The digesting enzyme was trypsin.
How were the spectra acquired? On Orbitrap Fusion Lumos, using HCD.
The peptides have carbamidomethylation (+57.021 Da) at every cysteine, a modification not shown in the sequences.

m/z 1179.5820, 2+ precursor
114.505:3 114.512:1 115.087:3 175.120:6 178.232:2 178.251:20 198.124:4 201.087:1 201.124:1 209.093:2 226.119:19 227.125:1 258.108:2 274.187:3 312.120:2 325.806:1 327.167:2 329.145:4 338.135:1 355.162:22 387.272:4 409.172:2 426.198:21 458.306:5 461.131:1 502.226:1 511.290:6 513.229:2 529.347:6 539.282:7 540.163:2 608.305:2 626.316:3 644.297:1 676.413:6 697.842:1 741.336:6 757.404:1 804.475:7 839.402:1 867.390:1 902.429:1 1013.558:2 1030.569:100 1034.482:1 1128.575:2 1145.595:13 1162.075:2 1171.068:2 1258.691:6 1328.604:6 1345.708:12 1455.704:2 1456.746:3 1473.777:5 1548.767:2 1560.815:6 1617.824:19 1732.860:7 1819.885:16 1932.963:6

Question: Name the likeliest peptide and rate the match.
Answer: PQEALSDGSQSLDPEQFAALVR
Match confidence: 99%

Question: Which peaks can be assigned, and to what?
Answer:
175.12 → y1
198.12 → a2
201.09 → int. EA
201.12 → int. LS
209.09 → b2-17
226.12 → b2
258.11 → int. QE
274.19 → y2
327.17 → a3
329.15 → int. QEA
338.14 → b3-17
355.16 → b3
387.27 → y3
409.17 → b4-17
426.20 → b4
458.31 → y4
511.29 → a5
529.35 → y5
539.28 → b5
608.31 → b6-18
626.32 → b6
676.41 → y6
741.34 → b7
804.48 → y7
867.39 → b9-18
1030.57 → y9
1128.58 → y10-17
1145.60 → y10
1171.07 → prec-17^2+
1258.69 → y11
1328.60 → b13
1345.71 → y12
1456.75 → y13-17
1473.78 → y13
1560.82 → y14
1617.82 → y15
1732.86 → y16
1819.89 → y17
1932.96 → y18